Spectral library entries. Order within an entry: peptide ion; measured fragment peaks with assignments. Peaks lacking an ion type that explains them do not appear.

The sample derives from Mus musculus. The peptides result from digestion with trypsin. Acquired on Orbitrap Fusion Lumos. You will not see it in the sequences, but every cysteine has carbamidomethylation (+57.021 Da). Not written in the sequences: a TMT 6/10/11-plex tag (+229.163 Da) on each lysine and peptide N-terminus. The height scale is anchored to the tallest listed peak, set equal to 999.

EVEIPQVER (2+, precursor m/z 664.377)
Mz 158.0927; RelativeIntensity 162; ion y1-NH3
Mz 175.1192; RelativeIntensity 857; ion y1
Mz 201.1235; RelativeIntensity 54; ion int(VE-CO)
Mz 226.1190; RelativeIntensity 466; ion int(PQ)
Mz 229.1183; RelativeIntensity 102; ion int(VE)
Mz 230.1706; RelativeIntensity 877; ion whole tag
Mz 287.1353; RelativeIntensity 82; ion y2-NH3
Mz 304.1621; RelativeIntensity 71; ion y2
Mz 325.1876; RelativeIntensity 158; ion int(PQV)
Mz 331.2186; RelativeIntensity 263; ion a1
Mz 359.2136; RelativeIntensity 363; ion b1
Mz 386.2042; RelativeIntensity 52; ion y3-NH3
Mz 403.2310; RelativeIntensity 61; ion y3
Mz 430.2871; RelativeIntensity 95; ion a2
Mz 454.2299; RelativeIntensity 121; ion int(PQVE)
Mz 458.2817; RelativeIntensity 333; ion b2
Mz 559.3298; RelativeIntensity 127; ion a3
Mz 587.3246; RelativeIntensity 999; ion b3
Mz 611.3154; RelativeIntensity 229; ion y5-NH3
Mz 628.3426; RelativeIntensity 379; ion y5
Mz 655.3703; RelativeIntensity 48; ion prec-H2O^2
Mz 672.4133; RelativeIntensity 90; ion a4
Mz 700.4086; RelativeIntensity 815; ion b4
Mz 741.4262; RelativeIntensity 301; ion y6
Mz 870.4664; RelativeIntensity 124; ion y7
Mz 925.5189; RelativeIntensity 157; ion b6
Mz 969.5375; RelativeIntensity 220; ion y8
Confidence in the match: very strong, 99%

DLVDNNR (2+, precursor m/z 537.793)
Mz 158.0925; RelativeIntensity 243; ion y1-NH3
Mz 175.1190; RelativeIntensity 999; ion y1
Mz 230.0772; RelativeIntensity 61; ion int(DN)
Mz 230.1703; RelativeIntensity 780; ion whole tag
Mz 272.1354; RelativeIntensity 101; ion y2-NH3
Mz 289.1621; RelativeIntensity 66; ion y2
Mz 345.1973; RelativeIntensity 527; ion b1
Mz 386.1786; RelativeIntensity 196; ion y3-NH3
Mz 403.2049; RelativeIntensity 675; ion y3
Mz 430.2865; RelativeIntensity 177; ion a2
Mz 458.2813; RelativeIntensity 460; ion b2
Mz 518.2316; RelativeIntensity 82; ion y4
Mz 529.2783; RelativeIntensity 73; ion prec-NH3^2
Mz 529.3553; RelativeIntensity 59; ion a3
Mz 557.3496; RelativeIntensity 259; ion b3
Mz 617.2993; RelativeIntensity 106; ion y5
Mz 672.3769; RelativeIntensity 575; ion b4
Mz 730.3849; RelativeIntensity 410; ion y6
Mz 786.4190; RelativeIntensity 101; ion b5
Confidence in the match: very strong, 99%

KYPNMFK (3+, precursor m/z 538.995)
Mz 120.0811; RelativeIntensity 87; ion F immonium
Mz 136.0761; RelativeIntensity 50; ion Y immonium
Mz 230.1707; RelativeIntensity 999; ion whole tag
Mz 294.2184; RelativeIntensity 196; ion b1^2
Mz 375.7503; RelativeIntensity 140; ion b2^2
Mz 376.2766; RelativeIntensity 568; ion y1
Mz 481.2982; RelativeIntensity 231; ion b4^2
Mz 523.3453; RelativeIntensity 175; ion y2
Mz 546.8188; RelativeIntensity 91; ion b5^2
Mz 587.4293; RelativeIntensity 124; ion b1
Mz 654.3861; RelativeIntensity 98; ion y3
Mz 750.4929; RelativeIntensity 52; ion b2
Mz 768.4288; RelativeIntensity 85; ion y4
Mz 865.4816; RelativeIntensity 293; ion y5
Mz 961.5889; RelativeIntensity 49; ion b4
Mz 1028.5450; RelativeIntensity 98; ion y6
Confidence in the match: very strong, 99%

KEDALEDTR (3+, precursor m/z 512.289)
Mz 158.0926; RelativeIntensity 95; ion y1-NH3
Mz 175.1192; RelativeIntensity 316; ion y1
Mz 230.1706; RelativeIntensity 353; ion whole tag
Mz 259.1402; RelativeIntensity 88; ion y2-NH3
Mz 276.1671; RelativeIntensity 999; ion y2
Mz 358.7393; RelativeIntensity 27; ion b2^2
Mz 416.2533; RelativeIntensity 524; ion b3^2
Mz 451.7713; RelativeIntensity 124; ion b4^2
Mz 508.3133; RelativeIntensity 107; ion b5^2
Mz 572.8351; RelativeIntensity 142; ion b6^2
Mz 630.3489; RelativeIntensity 296; ion b7^2
Mz 704.3594; RelativeIntensity 130; ion y6
Mz 819.3860; RelativeIntensity 32; ion y7
Confidence in the match: very strong, 99%